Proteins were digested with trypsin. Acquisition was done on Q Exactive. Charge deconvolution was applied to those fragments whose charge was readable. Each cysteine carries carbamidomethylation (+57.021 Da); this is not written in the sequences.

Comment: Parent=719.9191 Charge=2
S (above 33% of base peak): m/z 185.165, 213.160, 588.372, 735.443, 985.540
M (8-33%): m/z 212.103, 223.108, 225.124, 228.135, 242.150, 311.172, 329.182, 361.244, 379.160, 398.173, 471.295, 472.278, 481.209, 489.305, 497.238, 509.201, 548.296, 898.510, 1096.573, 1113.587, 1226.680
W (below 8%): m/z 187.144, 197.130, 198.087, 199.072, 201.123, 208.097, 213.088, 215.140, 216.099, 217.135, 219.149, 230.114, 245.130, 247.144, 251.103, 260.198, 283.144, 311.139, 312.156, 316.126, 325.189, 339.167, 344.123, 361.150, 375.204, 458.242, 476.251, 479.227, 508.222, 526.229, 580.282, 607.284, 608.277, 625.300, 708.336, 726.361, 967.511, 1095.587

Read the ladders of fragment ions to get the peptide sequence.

The precursor m/z of 719.9191 at charge 2+ translates to a neutral mass of 1437.824 Da.

y-ion series, C-terminus onward, starting at 19.018 (water plus a proton):
y2 260.198: +241.180 = a gap that fits K + L/I (order open)
y3 361.244: +101.046 = T
y4 489.305: +128.061 = Q
y5 588.372: +99.067 = V
y6 735.443: +147.071 = F
y7 898.510: +163.067 = Y
y8 985.540: +87.030 = S
y9 1113.587: +128.047 = Q
y10 1226.680: +113.093 = L/I
From the last y ion to the whole peptide (MH+): 212.15 = a gap that fits L/I + V (order open)

From these steps alone: <gap 212.15>LQSYFVQT<gap 241.180>. Read L as L or I.

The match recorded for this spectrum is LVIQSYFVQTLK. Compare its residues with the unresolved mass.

212.15 = LV (calculated 212.152)
241.180 = LK (calculated 241.179)
The whole peptide comes to 1437.823 Da, against 1437.824 measured.

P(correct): 99%
Peak assignments:
  185.165 a2
  187.144 int(TL-CO)
  197.130 int(TL-H2O)
  198.087 int(QS-H2O)
  212.103 int(QT-H2O)
  213.160 b2
  215.140 int(TL)
  216.099 int(QS)
  219.149 int(FV-CO)
  223.108 int(SY-CO)
  228.135 int(VQ)
  230.114 int(QT)
  242.150 int(IQ)
  247.144 int(FV)
  251.103 int(SY)
  260.198 y2
  283.144 int(YF-CO)
  311.139 int(YF)
  311.172 int(IQS-H2O)
  329.182 int(IQS)
  361.150 int(QSY-H2O)
  361.244 y3
  375.204 int(FVQ)
  379.160 int(QSY)
  398.173 int(SYF)
  471.295 y4-H2O
  472.278 y4-NH3
  476.251 int(FVQT)
  489.305 y4
  497.238 int(SYFV)
  526.229 int(QSYF)
  548.296 y9-H2O²⁺
  588.372 y5
  735.443 y6
  898.510 y7
  985.540 y8
  1095.587 y9-H2O
  1096.573 y9-NH3
  1113.587 y9
  1226.680 y10